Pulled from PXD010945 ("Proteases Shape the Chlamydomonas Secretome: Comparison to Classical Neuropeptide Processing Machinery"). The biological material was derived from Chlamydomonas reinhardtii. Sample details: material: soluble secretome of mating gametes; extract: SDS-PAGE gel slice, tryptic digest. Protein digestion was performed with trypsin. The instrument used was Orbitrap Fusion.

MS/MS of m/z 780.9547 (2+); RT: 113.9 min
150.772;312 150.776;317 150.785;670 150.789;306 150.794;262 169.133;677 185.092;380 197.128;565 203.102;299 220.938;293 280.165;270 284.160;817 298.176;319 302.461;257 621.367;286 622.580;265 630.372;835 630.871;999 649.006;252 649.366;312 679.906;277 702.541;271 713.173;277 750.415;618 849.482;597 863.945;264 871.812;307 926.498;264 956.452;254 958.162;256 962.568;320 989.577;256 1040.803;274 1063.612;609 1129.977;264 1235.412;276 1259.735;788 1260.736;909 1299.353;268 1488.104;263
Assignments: 185.092 is b2-H2O; 203.102 is b2; 280.165 is internal-TVP-H2O; 284.160 is b3-H2O; 298.176 is internal-TVP; 621.367 is y13-H2O²⁺; 630.372 is y13²⁺; 630.871 is y13²⁺ 13C; 649.366 is y7; 679.906 is y14²⁺; 750.415 is y8; 849.482 is y9; 962.568 is y10; 1063.612 is y11; 1259.735 is y13; 1260.736 is y13 13C
Proposed sequence: TTVPVTIVTGFLGAGK [high]
Mods: none
Calculated monoisotopic mass: 1559.8923 Da
Matched intensity: 53%
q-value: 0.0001
Protein match: CobW C-terminal domain-containing protein (CHLRE_01g052000v5, A0A2K3E861)
Residues: 33-48
Order not shown by the fragments: P4-V5, G10-K16